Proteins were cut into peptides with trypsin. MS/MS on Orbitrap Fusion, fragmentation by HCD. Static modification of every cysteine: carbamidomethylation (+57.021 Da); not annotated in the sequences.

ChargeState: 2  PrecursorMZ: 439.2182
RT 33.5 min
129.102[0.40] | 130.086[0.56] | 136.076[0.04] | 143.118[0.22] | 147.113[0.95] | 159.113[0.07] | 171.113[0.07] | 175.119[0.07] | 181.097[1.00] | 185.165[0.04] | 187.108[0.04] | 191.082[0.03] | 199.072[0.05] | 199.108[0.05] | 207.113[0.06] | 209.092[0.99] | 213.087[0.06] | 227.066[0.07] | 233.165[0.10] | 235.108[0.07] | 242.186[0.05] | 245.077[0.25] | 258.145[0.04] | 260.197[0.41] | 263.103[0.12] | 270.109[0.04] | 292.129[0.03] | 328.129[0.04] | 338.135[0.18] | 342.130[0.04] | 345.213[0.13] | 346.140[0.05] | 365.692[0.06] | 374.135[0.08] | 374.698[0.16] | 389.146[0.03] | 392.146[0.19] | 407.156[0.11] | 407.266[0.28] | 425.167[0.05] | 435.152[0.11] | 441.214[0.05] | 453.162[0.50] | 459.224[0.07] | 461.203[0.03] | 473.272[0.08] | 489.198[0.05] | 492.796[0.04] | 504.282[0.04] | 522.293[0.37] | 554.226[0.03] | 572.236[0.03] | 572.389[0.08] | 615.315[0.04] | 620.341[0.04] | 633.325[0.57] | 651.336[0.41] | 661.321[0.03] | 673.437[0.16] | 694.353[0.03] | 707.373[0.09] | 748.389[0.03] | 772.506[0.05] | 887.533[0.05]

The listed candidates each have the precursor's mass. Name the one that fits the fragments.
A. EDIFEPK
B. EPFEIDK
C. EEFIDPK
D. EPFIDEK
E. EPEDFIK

Option E. A count of matched b and y ions gives 4 for A, 4 for B, 3 for C, 4 for D and 7 for E.

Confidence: near certain
Identified fragments:
209.09,b2-H2O
147.11,y1
633.33,y5-H2O
130.09,y1-NH3
453.16,b4-H2O
651.34,y5
260.20,y2
129.10,y1-H2O
522.29,y4
407.27,y3
245.08,internal ED
392.15,internal EDF
338.14,b3-H2O
374.70,y6++
263.10,internal DF
374.14,internal EDF-H2O
227.07,internal ED-H2O
235.11,internal DF-CO
365.69,y6-H2O++
199.11,a2
242.19,y2-H2O
489.20,internal PEDF
342.13,internal PED
504.28,y4-H2O
748.39,y6
Probably co-isolated: GLSFGAPTK (2+), giving b2 171.11, b3 258.15, y3 345.21, y5 473.27, y6 620.34, y7 707.37